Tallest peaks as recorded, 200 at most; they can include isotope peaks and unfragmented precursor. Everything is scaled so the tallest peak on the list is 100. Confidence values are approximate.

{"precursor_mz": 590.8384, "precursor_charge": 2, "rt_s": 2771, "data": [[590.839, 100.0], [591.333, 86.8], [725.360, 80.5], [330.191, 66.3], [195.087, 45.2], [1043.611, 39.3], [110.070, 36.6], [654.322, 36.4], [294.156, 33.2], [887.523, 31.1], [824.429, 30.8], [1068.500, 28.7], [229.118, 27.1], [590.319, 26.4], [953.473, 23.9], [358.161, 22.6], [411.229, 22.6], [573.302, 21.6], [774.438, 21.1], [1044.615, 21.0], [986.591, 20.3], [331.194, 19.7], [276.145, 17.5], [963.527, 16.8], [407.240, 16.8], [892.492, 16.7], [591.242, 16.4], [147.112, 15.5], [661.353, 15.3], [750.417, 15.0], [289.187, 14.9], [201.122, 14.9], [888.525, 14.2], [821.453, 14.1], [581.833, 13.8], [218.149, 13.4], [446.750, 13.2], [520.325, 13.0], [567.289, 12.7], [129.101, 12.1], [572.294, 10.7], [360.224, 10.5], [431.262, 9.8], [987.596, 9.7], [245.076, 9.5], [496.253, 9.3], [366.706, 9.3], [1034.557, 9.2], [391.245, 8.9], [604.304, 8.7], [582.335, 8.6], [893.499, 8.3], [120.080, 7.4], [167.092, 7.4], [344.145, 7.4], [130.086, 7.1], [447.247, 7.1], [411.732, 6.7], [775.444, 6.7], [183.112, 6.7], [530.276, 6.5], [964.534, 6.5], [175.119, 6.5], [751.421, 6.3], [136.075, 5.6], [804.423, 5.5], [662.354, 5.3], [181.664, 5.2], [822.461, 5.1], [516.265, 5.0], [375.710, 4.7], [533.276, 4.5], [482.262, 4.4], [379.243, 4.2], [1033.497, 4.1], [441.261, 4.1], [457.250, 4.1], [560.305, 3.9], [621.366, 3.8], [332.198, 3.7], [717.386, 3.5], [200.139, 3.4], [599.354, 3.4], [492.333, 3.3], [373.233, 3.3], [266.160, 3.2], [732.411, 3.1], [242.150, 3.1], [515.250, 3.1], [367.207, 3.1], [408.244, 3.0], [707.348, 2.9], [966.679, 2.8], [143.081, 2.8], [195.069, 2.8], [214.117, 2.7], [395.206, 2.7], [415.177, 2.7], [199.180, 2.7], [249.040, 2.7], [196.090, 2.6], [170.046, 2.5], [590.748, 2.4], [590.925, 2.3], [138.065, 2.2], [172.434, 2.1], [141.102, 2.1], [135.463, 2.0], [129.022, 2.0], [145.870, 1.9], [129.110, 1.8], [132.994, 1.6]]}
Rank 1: HGVILTEAAAAK
Probability: 99%
Modified residues: none; Molecular formula: C52H89N15O16; Bonds covered: 11 of 11; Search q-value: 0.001; Protein: Protein Rv2204c (Rv2204c, P9WMN5)
What each peak is:
y1 147.11
y2 218.15
y3 289.19
y4 360.22
y5 431.26
y6 560.31
y7 661.35
y8 774.44
y9 887.52
y10 986.59
y11 1043.61
b2 195.09
b3 294.16
b4 407.24
b5 520.33
b6 621.37
b7 750.42
b7++ 375.71
b8 821.45
b8++ 411.23
b9 892.49
b9++ 446.75
b10 963.53
b10++ 482.26
b11 1034.56
y1-H2O 129.10
y1-NH3 130.09
y2-H2O 200.14
y2-NH3 201.12
b3-H2O 276.15
b7-H2O 732.41
b7-H2O++ 366.71
a2 167.09
a3 266.16
a4 379.24
a5 492.33
parent-H2O++ 581.83
parent++ 590.84
internal-AA 143.08
internal-AAA 214.12
immonium H 110.07
b2 13C 196.09
b7-H2O++ 13C 367.21
b4 13C 408.24
b8++ 13C 411.73
parent-H2O++ 13C 582.34
y7 13C 662.35
b7 13C 751.42
y8 13C 775.44
b8 13C 822.46
y9 13C 888.53
b9 13C 893.50
b10 13C 964.53
y10 13C 987.60
y11 13C 1044.62

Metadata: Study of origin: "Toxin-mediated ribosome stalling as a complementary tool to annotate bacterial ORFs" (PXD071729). Organism: Mycobacterium tuberculosis H37Rv. Cultures induced with anhydrotetracycline 36 h, labelled with azidohomoalanine 12 h; newly synthesized proteins captured on alkyne click-chemistry resin, on-column trypsin digestion; label-free LC-MS/MS on Orbitrap Eclipse. Digested with trypsin. The peptides were measured on Orbitrap Eclipse.